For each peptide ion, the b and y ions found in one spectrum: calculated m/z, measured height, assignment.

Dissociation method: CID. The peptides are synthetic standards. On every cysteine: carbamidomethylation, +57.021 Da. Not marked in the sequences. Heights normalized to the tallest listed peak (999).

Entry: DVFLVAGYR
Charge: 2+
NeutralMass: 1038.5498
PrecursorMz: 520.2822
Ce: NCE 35
peak_mz: [175.119, 215.103, 283.158, 338.182, 362.171, 395.204, 413.235, 462.769, 466.241, 475.255, 565.309, 574.324, 645.361, 678.393, 702.382, 825.462, 865.445]
y: [36, 241, 1, 168, 307, 964, 472, 9, 999, 597, 744, 781, 795, 377, 149, 782, 81]
annotation: ["y1+", "b2+", "y5++", "y2+", "b3+", "y3+", "y7++", "y8++", "y4+", "b4+", "y5+", "b5+", "b6+", "y6+", "b7+", "y7+", "b8+"]

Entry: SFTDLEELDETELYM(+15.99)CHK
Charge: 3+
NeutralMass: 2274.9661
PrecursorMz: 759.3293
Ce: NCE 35
peak_mz: [222.605, 235.108, 284.172, 296.123, 336.155, 377.654, 434.196, 444.202, 451.182, 549.241, 564.266, 591.238, 613.763, 671.276, 693.309, 727.818, 754.301, 792.339, 822.352, 856.861, 867.385, 913.403, 935.436, 970.916, 996.428, 1021.440, 1065.438, 1097.475, 1179.505, 1226.518, 1280.553, 1341.545, 1409.595]
y: [1, 40, 7, 5, 23, 4, 9, 9, 16, 17, 27, 11, 23, 50, 34, 80, 1, 144, 10, 354, 14, 163, 5, 264, 6, 999, 4, 3, 2, 1, 1, 1, 1]
annotation: ["y3++", "b2+", "y2+", "y4++", "b3+", "y5++", "y6++", "y3+", "b4+", "y8++", "b5+", "y4+", "y9++", "y10++", "b6+", "y11++", "y5+", "y12++", "b7+", "y13++", "y6+", "y14++", "b8+", "y15++", "y7+", "y16++", "b17++", "y8+", "b10+", "y9+", "b11+", "y10+", "b12+"]

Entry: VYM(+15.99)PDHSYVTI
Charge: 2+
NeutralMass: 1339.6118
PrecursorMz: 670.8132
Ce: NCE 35
peak_mz: [233.150, 263.139, 332.218, 360.190, 380.160, 410.174, 495.281, 505.208, 507.227, 539.747, 554.742, 582.313, 605.266, 621.279, 622.254, 719.372, 759.313, 834.399, 846.345, 931.452, 1009.408, 1078.487, 1108.477, 1209.525, 1241.551]
y: [367, 44, 42, 3, 6, 209, 16, 55, 14, 112, 129, 97, 858, 68, 17, 24, 29, 4, 52, 545, 183, 126, 999, 81, 3]
annotation: ["y2+", "b2+", "y3+", "y6++", "b6++", "b3+", "y4+", "b8++", "b4+", "y9++", "b9++", "y5+", "b10++", "y10++", "b5+", "y6+", "b6+", "y7+", "b7+", "y8+", "b8+", "y9+", "b9+", "b10+", "y10+"]

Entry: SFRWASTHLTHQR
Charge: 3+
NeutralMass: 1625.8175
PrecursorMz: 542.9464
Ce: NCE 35
peak_mz: [175.119, 196.108, 220.622, 235.108, 271.146, 289.148, 303.178, 327.688, 368.182, 391.209, 396.217, 418.706, 440.236, 487.236, 490.257, 525.776, 541.284, 577.288, 594.301, 618.815, 648.325, 654.368, 662.831, 726.860, 735.357, 770.400, 791.427, 836.405, 892.475, 973.464, 979.507, 1086.548, 1187.596, 1324.655]
y: [131, 7, 50, 22, 28, 12, 159, 88, 35, 43, 253, 26, 417, 821, 57, 586, 2, 18, 171, 152, 132, 999, 123, 212, 148, 40, 79, 359, 2, 145, 4, 8, 5, 2]
annotation: ["y1+", "b3++", "y3++", "b2+", "y4++", "b4++", "y2+", "y5++", "b6++", "b3+", "y6++", "b7++", "y3+", "b8++", "y8++", "y9++", "y4+", "b4+", "b10++", "y10++", "b5+", "y5+", "b11++", "b12++", "b6+", "y12++", "y6+", "b7+", "y7+", "b8+", "y8+", "b9+", "b10+", "b11+"]

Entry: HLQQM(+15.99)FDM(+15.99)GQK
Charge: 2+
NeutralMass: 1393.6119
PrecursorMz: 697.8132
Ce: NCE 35
peak_mz: [251.150, 275.171, 332.193, 371.165, 379.209, 401.189, 444.683, 458.703, 479.228, 507.267, 508.712, 532.220, 560.731, 572.742, 594.255, 624.760, 629.284, 654.303, 741.324, 801.371, 888.359, 916.398, 1016.418, 1063.434, 1120.455, 1144.476, 1248.514, 1257.560]
y: [613, 19, 97, 4, 86, 10, 10, 27, 825, 124, 68, 90, 34, 13, 147, 50, 354, 196, 173, 149, 195, 999, 299, 336, 66, 704, 184, 145]
annotation: ["b2+", "y2+", "y3+", "y6++", "b3+", "b6++", "y7++", "b7++", "y4+", "b4+", "y8++", "b8++", "b9++", "y9++", "y5+", "b10++", "y10++", "b5+", "y6+", "b6+", "y7+", "b7+", "y8+", "b8+", "b9+", "y9+", "b10+", "y10+"]

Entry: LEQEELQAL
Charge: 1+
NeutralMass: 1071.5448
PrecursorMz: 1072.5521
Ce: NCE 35
peak_mz: [371.193, 444.282, 500.235, 573.324, 629.278, 742.362, 830.425, 870.420, 941.457, 959.468]
y: [26, 5, 49, 13, 84, 258, 66, 419, 999, 4]
annotation: ["b3+", "y4+", "b4+", "y5+", "b5+", "b6+", "y7+", "b7+", "b8+", "y8+"]

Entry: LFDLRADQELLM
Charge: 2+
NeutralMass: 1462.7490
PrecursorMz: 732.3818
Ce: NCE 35
peak_mz: [261.160, 263.142, 376.187, 376.226, 480.251, 488.250, 489.271, 505.269, 544.772, 544.792, 601.314, 633.328, 645.372, 657.856, 716.409, 819.392, 831.436, 959.495, 975.493, 1088.537, 1088.577, 1201.621, 1203.604, 1314.705]
y: [6, 102, 34, 34, 2, 5, 6, 31, 154, 154, 669, 28, 51, 999, 29, 13, 50, 77, 23, 129, 129, 515, 37, 26]
annotation: ["b2+", "y2+", "b3+", "y3+", "b8++", "y8++", "b4+", "y4+", "b9++", "y9++", "b10++", "y5+", "b5+", "b11++", "b6+", "y7+", "b7+", "b8+", "y8+", "b9+", "y9+", "b10+", "y10+", "b11+"]

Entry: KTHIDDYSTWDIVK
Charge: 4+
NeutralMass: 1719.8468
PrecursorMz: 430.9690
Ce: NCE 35
peak_mz: [147.113, 180.136, 184.108, 199.111, 230.150, 237.650, 246.181, 291.808, 298.164, 320.819, 330.689, 354.501, 359.265, 367.209, 424.729, 437.209, 454.870, 474.292, 480.725, 492.565, 506.261, 525.588, 531.591, 563.774, 595.320, 621.288, 624.288, 660.372, 681.802, 710.347, 738.344, 746.359, 761.419, 848.451, 873.410, 960.442, 1061.490]
y: [38, 6, 3, 15, 6, 54, 68, 2, 11, 51, 443, 31, 128, 25, 9, 66, 110, 686, 207, 86, 12, 240, 999, 38, 20, 4, 95, 460, 107, 9, 99, 2, 64, 2, 2, 2, 1]
annotation: ["y1+", "y3++", "b3++", "b5+++", "b2+", "y4++", "y2+", "b7+++", "b5++", "b8+++", "y5++", "b9+++", "y3+", "b3+", "y7++", "b7++", "b11+++", "y4+", "b8++", "b12+++", "y8++", "b13+++", "y13+++", "y9++", "b5+", "y10++", "b10++", "y5+", "b11++", "b6+", "b12++", "y12++", "y6+", "y7+", "b7+", "b8+", "b9+"]

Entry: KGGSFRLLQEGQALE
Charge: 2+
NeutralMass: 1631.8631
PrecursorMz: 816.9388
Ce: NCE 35
peak_mz: [243.145, 261.145, 330.177, 332.182, 430.261, 460.240, 477.246, 494.290, 517.262, 558.812, 587.322, 633.347, 646.304, 651.352, 652.354, 686.870, 695.870, 724.381, 743.412, 746.431, 752.891, 774.363, 859.515, 887.447, 987.573, 1000.531, 1116.616, 1156.632, 1173.637, 1301.696, 1303.700, 1372.733, 1390.733, 1447.754, 1485.817, 1504.775]
y: [17, 13, 13, 18, 5, 15, 8, 17, 67, 40, 39, 54, 28, 141, 105, 363, 17, 30, 999, 66, 103, 61, 155, 35, 147, 34, 208, 41, 70, 33, 59, 23, 9, 14, 4, 64]
annotation: ["b3+", "y2+", "b4+", "y3+", "b8++", "y4+", "b5+", "b9++", "y5+", "b10++", "b11++", "b6+", "y6+", "b12++", "y11++", "b13++", "y12++", "y13++", "b14++", "b7+", "y14++", "y7+", "b8+", "y8+", "b9+", "y9+", "b10+", "y10+", "b11+", "b12+", "y11+", "b13+", "y12+", "y13+", "b14+", "y14+"]

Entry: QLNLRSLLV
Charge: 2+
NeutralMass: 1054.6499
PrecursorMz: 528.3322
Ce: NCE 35
peak_mz: [231.170, 242.150, 294.197, 344.254, 356.193, 407.761, 413.251, 431.286, 464.303, 469.277, 469.793, 587.388, 625.378, 700.472, 712.410, 814.515, 825.494, 927.599, 938.578]
y: [244, 59, 1, 7, 25, 20, 211, 34, 6, 32, 999, 102, 36, 41, 31, 186, 346, 5, 74]
annotation: ["y2+", "b2+", "y5++", "y3+", "b3+", "y7++", "b7++", "y4+", "y8++", "b4+", "b8++", "y5+", "b5+", "y6+", "b6+", "y7+", "b7+", "y8+", "b8+"]

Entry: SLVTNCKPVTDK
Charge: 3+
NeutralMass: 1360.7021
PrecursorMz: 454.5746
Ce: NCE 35
peak_mz: [147.113, 182.097, 201.123, 262.140, 280.158, 300.192, 344.205, 363.187, 401.239, 402.208, 424.221, 462.256, 481.242, 500.268, 515.282, 531.766, 550.792, 559.309, 608.306, 637.842, 675.313, 687.404, 803.408, 847.434, 900.461, 961.477]
y: [6, 1, 490, 3, 21, 92, 6, 7, 36, 45, 24, 5, 144, 6, 2, 999, 5, 86, 21, 41, 11, 4, 5, 2, 1, 1]
annotation: ["y1+", "y3++", "b2+", "y2+", "y5++", "b3+", "y6++", "y3+", "b4+", "b7++", "y7++", "y4+", "y8++", "b9++", "b5+", "y9++", "b10++", "y5+", "b11++", "y11++", "b6+", "y6+", "b7+", "y7+", "b8+", "y8+"]

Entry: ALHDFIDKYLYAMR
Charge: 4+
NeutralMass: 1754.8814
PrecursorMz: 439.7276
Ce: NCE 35
peak_mz: [153.583, 175.119, 185.128, 189.102, 219.111, 270.634, 292.645, 306.159, 314.168, 322.187, 327.176, 349.187, 368.522, 377.197, 391.543, 406.217, 406.701, 460.571, 472.755, 478.908, 484.250, 524.594, 527.931, 530.268, 540.260, 552.280, 562.289, 584.283, 586.810, 608.822, 653.344, 660.344, 690.353, 697.367, 717.858, 725.872, 791.392, 812.394, 816.407, 940.489, 944.502, 1103.552, 1216.636]
y: [17, 50, 147, 55, 84, 124, 24, 379, 36, 29, 191, 184, 48, 968, 101, 115, 115, 248, 46, 30, 94, 45, 22, 999, 162, 252, 166, 125, 152, 738, 34, 82, 460, 30, 5, 49, 6, 19, 23, 24, 5, 12, 6]
annotation: ["y2++", "y1+", "b2+", "y3++", "b4++", "y4++", "b5++", "y2+", "b8+++", "b3+", "y5++", "b6++", "b9+++", "y3+", "y9+++", "b10+++", "b7++", "b11+++", "y7++", "y11+++", "b12+++", "y12+++", "b13+++", "y8++", "y4+", "b9++", "y13+++", "b5+", "y9++", "b10++", "y5+", "y10++", "b11++", "b6+", "y11++", "b12++", "b13++", "b7+", "y6+", "b8+", "y7+", "b9+", "b10+"]

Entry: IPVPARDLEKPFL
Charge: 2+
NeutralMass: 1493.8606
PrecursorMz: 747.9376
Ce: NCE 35
peak_mz: [211.144, 279.170, 310.213, 375.219, 376.223, 407.265, 431.239, 431.761, 478.302, 496.282, 504.318, 509.290, 560.330, 593.335, 608.856, 633.361, 634.404, 642.869, 682.390, 691.396, 749.430, 861.472, 862.515, 991.557, 1017.573, 1088.610, 1119.652, 1185.663, 1216.705, 1284.731, 1363.773, 1381.784]
y: [5, 38, 34, 2, 290, 3, 1, 1, 3, 3, 108, 1, 49, 259, 97, 24, 32, 79, 224, 374, 2, 13, 32, 219, 8, 10, 999, 228, 1, 48, 2, 7]
annotation: ["b2+", "y2+", "b3+", "b7++", "y3+", "b4+", "y7++", "b8++", "b5+", "b9++", "y4+", "y8++", "b10++", "y10++", "b11++", "y5+", "b6+", "y11++", "b12++", "y12++", "b7+", "y7+", "b8+", "b9+", "y8+", "y9+", "b10+", "y10+", "b11+", "y11+", "b12+", "y12+"]

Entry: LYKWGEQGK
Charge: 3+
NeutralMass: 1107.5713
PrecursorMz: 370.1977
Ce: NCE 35
peak_mz: [147.113, 166.600, 203.128, 204.134, 259.632, 277.155, 296.168, 324.679, 332.193, 352.672, 389.200, 405.250, 416.719, 453.229, 461.235, 481.740, 498.251, 518.257, 591.329, 648.350, 704.336, 777.393, 832.431]
y: [3, 1, 1, 8, 4, 75, 8, 6, 28, 18, 11, 2, 742, 4, 8, 7, 999, 29, 3, 2, 86, 4, 1]
annotation: ["y1+", "y3++", "b3++", "y2+", "y5++", "b2+", "b4++", "b5++", "y3+", "y6++", "b6++", "b3+", "y7++", "b7++", "y4+", "b8++", "y8++", "y5+", "b4+", "b5+", "y6+", "b6+", "y7+"]